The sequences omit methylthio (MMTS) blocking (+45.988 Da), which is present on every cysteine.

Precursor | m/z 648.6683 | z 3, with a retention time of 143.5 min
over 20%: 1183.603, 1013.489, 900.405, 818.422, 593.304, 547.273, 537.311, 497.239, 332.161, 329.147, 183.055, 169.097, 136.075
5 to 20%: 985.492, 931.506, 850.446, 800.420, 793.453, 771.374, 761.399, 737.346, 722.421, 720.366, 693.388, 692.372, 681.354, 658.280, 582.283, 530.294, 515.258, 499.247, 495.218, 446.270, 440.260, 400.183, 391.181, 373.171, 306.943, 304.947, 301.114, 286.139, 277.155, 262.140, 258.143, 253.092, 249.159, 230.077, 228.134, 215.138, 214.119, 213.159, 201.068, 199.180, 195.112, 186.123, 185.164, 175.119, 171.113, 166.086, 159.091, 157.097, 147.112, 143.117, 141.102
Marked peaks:
| m/z | ion |
|---|---|
| 147.112 | y1 +K |
| 262.140 | y2 +D |
| 391.181 | y3 +E |
| 547.273 | y5 +GV |
| 761.399 | y7 +LT |
| 818.422 | y8 +G |
| 931.506 | y9 +L |
| 277.155 | b2 +YL |
| 658.280 | b5 +EHD |
| 771.374 | b6 +L |
| 900.405 | b7 +E |
| 1013.489 | b8 +L |
| 1183.603 | b10 +LG |
| 373.171 | y3-18 |
| 800.420 | y8-18 |
| 692.372 | y13-18(2+) |
| 249.159 | a2 |
| 985.492 | a8 |
| 143.117 | int LG-28 |
| 157.097 | int GV |
| 171.113 | int LG |
| 215.138 | int LT |
| 253.092 | int HD |
| 258.143 | int TGV |
| 286.139 | int GVE |
| 495.218 | int LEHD |
| 136.075 | immonium Y |
Peptide: YLEHDLELLGLTGVEDK [0.99]
PTMs: none; Molecular formula: C87H138N20O30; Theoretical neutral mass: 1942.9888 Da; Share of listed intensity explained: 54%; Cleavages seen: 11 of 16; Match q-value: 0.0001; From protein: Phospholipid-transporting ATPase NEO1 (NEO1, P40527); Position in protein: 735-751; Protein's organism: Saccharomyces cerevisiae; Neutral mass: 1942.983 Da; Order not fixed by the main ion series: Y1-L2, E3-D5, L11-T12, G13-V14

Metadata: Sample species: Saccharomyces cerevisiae. Conditions of this sample: material: whole cell lysate, affinity pulldown eluate; medium: YPD; time: mid-exponential phase. Enzyme: trypsin. MS used: Q Exactive.